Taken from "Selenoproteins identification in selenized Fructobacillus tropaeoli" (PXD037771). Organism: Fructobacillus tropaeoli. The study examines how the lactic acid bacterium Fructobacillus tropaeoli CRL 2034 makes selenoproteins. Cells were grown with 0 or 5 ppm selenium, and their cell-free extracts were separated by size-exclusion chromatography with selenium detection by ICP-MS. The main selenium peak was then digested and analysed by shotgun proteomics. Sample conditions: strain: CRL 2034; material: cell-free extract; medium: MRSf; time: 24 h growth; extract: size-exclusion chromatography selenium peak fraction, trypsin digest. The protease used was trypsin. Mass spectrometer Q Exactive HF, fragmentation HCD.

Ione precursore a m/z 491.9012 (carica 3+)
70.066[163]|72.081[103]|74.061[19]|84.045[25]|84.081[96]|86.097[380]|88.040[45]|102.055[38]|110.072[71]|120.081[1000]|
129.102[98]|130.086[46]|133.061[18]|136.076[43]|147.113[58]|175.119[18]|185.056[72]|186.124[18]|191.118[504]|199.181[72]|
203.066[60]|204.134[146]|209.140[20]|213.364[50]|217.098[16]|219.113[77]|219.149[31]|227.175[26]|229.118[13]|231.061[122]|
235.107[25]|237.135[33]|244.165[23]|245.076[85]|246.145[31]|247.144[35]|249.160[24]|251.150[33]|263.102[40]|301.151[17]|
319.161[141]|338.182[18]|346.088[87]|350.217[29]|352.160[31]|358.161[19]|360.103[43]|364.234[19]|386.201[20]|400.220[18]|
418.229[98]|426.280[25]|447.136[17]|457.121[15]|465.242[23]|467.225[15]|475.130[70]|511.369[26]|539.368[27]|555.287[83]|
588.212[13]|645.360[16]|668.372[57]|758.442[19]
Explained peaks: 72.081 = immonium V, 74.061 = y1++, 84.045 = immonium E-H2O, 84.081 = immonium K-NH3, 86.097 = immonium L/I, 88.040 = immonium D, 102.055 = immonium E, 110.072 = immonium H, 120.081 = immonium F, 129.102 = y1-H2O, 130.086 = y1-NH3, 147.113 = y1, 186.124 = y2-H2O, 191.118 = a2, 199.181 = int(II-CO), 203.066 = int(DD-CO), 204.134 = y2, 209.140 = int(HV-CO), 219.113 = b2, 227.175 = int(II), 231.061 = int(DD), 235.107 = int(FD-CO), 237.135 = int(HV), 245.076 = int(DE), 251.150 = int(IH), 263.102 = int(FD), 301.151 = y3-H2O, 319.161 = y3, 346.088 = int(DDD), 350.217 = int(IHV), 352.160 = int(HVN(+0.98)), 358.161 = int(DEI), 360.103 = int(DDE), 364.234 = int(IIH), 400.220 = y4-H2O, 418.229 = y4, 465.242 = int(IHVN(+0.98)), 475.130 = int(DDDE), 555.287 = y5, 668.372 = y6
Shortlist:
- AFDDDEIIHVN(+0.98)GK (99%)
Modified residues: deamidation on N11 | Calculated mass: 1472.6783 Da | Explained intensity: 84% | Bond coverage: 7 of 12 | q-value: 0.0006 | Organism: Fructobacillus tropaeoli | Measured neutral mass: 1472.682 Da